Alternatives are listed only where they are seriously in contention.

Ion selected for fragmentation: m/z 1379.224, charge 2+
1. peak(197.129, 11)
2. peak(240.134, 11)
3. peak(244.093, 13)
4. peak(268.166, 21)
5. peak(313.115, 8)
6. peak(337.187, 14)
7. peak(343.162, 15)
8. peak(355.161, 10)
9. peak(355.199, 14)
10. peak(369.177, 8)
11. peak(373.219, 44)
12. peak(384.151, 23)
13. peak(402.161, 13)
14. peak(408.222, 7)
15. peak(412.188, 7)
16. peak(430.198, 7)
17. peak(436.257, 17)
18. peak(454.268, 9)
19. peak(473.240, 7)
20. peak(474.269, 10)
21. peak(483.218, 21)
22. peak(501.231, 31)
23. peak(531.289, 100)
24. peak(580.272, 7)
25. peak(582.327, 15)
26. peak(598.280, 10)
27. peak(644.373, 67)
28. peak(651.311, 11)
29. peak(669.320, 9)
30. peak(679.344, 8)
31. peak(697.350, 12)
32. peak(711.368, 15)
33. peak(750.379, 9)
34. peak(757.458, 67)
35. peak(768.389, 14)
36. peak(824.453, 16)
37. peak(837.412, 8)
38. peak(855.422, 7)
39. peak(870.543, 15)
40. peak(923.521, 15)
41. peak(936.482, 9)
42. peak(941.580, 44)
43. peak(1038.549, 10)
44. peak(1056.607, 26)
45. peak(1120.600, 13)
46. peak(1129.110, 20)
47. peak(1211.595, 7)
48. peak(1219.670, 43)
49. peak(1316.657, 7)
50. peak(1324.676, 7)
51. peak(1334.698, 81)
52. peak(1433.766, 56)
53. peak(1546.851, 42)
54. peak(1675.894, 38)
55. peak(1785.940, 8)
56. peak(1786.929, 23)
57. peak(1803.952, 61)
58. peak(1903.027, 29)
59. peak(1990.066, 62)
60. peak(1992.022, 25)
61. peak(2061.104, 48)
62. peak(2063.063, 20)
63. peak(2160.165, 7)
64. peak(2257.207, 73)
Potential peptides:
1) VDQSAPVASVQELVDYDAIIIGTPTR, 0.99
Calculated monoisotopic mass: 2756.4232 Da
Explained intensity: 85%
Backbone bonds with an ion: 21 of 25
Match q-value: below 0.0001
Species: Photorhabdus laumondii
Precursor neutral mass: 2756.433 Da
Interpreted peaks:
- y5, 531.289
- y12, 1334.698
- y21, 2257.207
- y7, 757.458
- y6, 644.373
- y18, 1990.066
- y16, 1803.952
- y13, 1433.766
- y19, 2061.104
- y9, 941.580
- y3, 373.219
- y11, 1219.670
- y14, 1546.851
- y15, 1675.894
- b5, 501.231
- y17, 1903.027
- y10, 1056.607
- y16-NH3, 1786.929
- internal-APV, 268.166
- b5-H2O, 483.218
- y21(2+), 1129.110
- b3, 343.162
- y8, 870.543
- internal-PVASVQ, 582.327
- internal-SAPV, 355.199
- b8, 768.389
- y21-NH3(2+), 1120.600
- internal-DQSA, 402.161
- internal-DQ, 244.093
- b7, 697.350
- internal-PV, 197.129
- y4, 474.269
- b6, 598.280
- b8-H2O, 750.379
- internal-PVASV, 454.268
- b10-H2O, 936.482
- b9-H2O, 837.412
- y16-H2O, 1785.940
- b7-H2O, 679.344
- b9, 855.422
- b4, 430.198
- b6-H2O, 580.272
- b12, 1211.595
- b4-H2O, 412.188
- a5, 473.240
- y20, 2160.165
- b13, 1324.676

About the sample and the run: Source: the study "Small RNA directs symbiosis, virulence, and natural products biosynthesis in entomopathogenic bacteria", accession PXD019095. The sample was obtained from Photorhabdus laumondii. The study examines how the Hfq-dependent small RNA ArcZ controls specialized metabolite production in entomopathogenic bacteria by base-pairing with the mRNA of the repressor HexA. Label-free proteomics of bacterial cell pellets was used alongside transcriptomics to describe the regulon. Protease for the digest: trypsin. The instrument used was Q Exactive.